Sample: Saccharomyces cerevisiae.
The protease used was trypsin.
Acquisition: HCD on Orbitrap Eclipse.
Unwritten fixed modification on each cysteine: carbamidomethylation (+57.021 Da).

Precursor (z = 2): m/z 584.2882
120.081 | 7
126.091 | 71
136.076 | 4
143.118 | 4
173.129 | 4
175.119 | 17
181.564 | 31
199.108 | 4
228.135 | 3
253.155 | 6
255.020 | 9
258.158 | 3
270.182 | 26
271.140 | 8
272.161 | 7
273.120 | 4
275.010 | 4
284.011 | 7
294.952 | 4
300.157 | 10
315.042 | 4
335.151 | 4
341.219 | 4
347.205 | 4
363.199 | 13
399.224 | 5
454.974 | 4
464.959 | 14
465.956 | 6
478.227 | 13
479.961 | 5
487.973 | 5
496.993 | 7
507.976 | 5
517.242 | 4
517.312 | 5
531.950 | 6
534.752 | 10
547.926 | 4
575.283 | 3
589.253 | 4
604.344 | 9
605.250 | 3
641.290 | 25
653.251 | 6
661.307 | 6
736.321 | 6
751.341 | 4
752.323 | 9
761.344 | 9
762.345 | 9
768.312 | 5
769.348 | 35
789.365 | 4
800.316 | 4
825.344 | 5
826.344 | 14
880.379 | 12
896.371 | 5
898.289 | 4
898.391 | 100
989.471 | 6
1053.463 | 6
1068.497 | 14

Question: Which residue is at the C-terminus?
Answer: Arginine, symbol R.

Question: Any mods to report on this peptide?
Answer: Yes, the peptide has acetylation on K2.

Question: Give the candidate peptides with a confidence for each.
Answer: VK[Acetyl]EQYDTSR
Estimated probability: 0.99

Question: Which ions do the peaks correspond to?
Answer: 126.091: imm K(ac)-NH3 | 136.076: imm Y | 143.118: imm K(ac) | 175.119: y1 | 253.155: b2-NH3 | 270.182: b2 | 272.161: internal K[Acetyl]E-CO | 300.157: internal K[Acetyl]E | 363.199: y3 | 399.224: b3 | 478.227: y4 | 534.752: y8^2 | 575.283: precursor-H2O^2 | 641.290: y5 | 751.341: y6-H2O | 752.323: y6-NH3 | 769.348: y6 | 880.379: y7-H2O | 898.391: y7 | 1068.497: y8

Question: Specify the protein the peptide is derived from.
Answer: Probable mannosyltransferase YUR1 (YUR1, P26725), residues 48 to 56.

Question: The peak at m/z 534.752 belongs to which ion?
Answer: You are looking at y8^2 at m/z 534.752, which corresponds to the last 8 residues (KEQYDTSR), charge 2+.